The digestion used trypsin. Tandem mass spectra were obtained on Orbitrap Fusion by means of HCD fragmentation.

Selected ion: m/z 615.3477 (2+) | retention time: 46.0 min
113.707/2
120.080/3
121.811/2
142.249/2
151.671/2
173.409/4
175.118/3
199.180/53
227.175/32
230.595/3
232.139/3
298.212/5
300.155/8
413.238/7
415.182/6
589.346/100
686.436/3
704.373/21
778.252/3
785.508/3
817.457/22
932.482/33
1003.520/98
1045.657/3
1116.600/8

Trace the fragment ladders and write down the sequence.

The precursor, m/z 615.3477 with charge state 2+, has neutral mass 1228.681 Da.

y ladder from the C-terminus, baseline water + proton = 19.018:
y1 175.118: +156.100 = R
y2 232.139: +57.021 = G
y? 589.346: +357.207 = a gap of unknown composition
y? 704.373: +115.027 = D
y? 817.457: +113.084 = L/I
y? 932.482: +115.025 = a mass that would fit D
y? 1003.520: +71.038 = A
y? 1116.600: +113.080 = L/I
What remains between the final y ion and the whole peptide (MH+)? 113.09 = L/I

b series, reading in from the N-terminus, initial value a proton (1.007):
b2 227.175: +226.168 = a mass that would fit L/I + L/I
b3 298.212: +71.037 = A
b4 413.238: +115.026 = a mass that would fit D

Reading, N- to C-terminus: LLA(115.026 Da)LD(357.207 Da)GR (unresolved stretches are given as masses). Any L could be I.

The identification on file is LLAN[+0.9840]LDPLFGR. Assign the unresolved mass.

115.026 = N[+0.9840] (calculated 115.027)
357.207 = PLF (calculated 357.205)
Peptide mass: 1228.682 Da (calculated).

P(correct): 99%
Annotation: y5 at 589.346 | y9 at 1003.520 | a2 at 199.180 | y8 at 932.482 | b2 at 227.175 | y7 at 817.457 | y6 at 704.373 | int. LAN[+0.9840] at 300.155 | y10 at 1116.600 | b4 at 413.238 | int. AN[+0.9840]LD at 415.182 | b3 at 298.212 | immonium F at 120.080 | y2 at 232.139 | y1 at 175.118